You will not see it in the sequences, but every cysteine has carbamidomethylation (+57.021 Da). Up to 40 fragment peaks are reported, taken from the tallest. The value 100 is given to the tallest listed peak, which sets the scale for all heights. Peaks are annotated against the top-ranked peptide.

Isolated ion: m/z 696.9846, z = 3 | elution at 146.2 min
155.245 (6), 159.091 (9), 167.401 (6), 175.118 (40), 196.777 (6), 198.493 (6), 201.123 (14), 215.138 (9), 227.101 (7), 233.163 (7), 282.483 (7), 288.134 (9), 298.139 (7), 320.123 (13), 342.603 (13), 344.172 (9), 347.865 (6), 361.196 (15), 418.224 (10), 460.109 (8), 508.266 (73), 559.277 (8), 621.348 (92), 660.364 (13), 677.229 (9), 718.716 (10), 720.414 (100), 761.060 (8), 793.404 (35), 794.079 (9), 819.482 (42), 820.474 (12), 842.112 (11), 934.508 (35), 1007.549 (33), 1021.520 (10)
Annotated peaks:
  175.118 y1+
  361.196 y2+
  508.266 y3+
  621.348 y4+
  720.414 y5+
  819.482 y6+
  934.508 y7+
  344.172 y2-NH3+
  159.091 W immonium
Candidate peptides:
1. EGFSDSGLDCSDVVLFWR (90%)
Molecular formula: C92H133N23O31S | Theoretical neutral mass: 2087.9259 Da | Precursor error: +2.9 ppm | Share of listed intensity explained: 59% | Bond coverage: 7 of 17 | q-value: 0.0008 | Protein's organism: Mytilus edulis | Order not shown by the fragments: E1-S11

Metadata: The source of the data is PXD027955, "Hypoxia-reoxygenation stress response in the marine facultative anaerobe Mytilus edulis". The biological material was derived from Mytilus edulis. The sample: material: digestive gland mitochondria; extract: phosphoprotein enrichment; treatment: normoxic control. Protease for the digest: trypsin. The mass spectrometer was Q Exactive.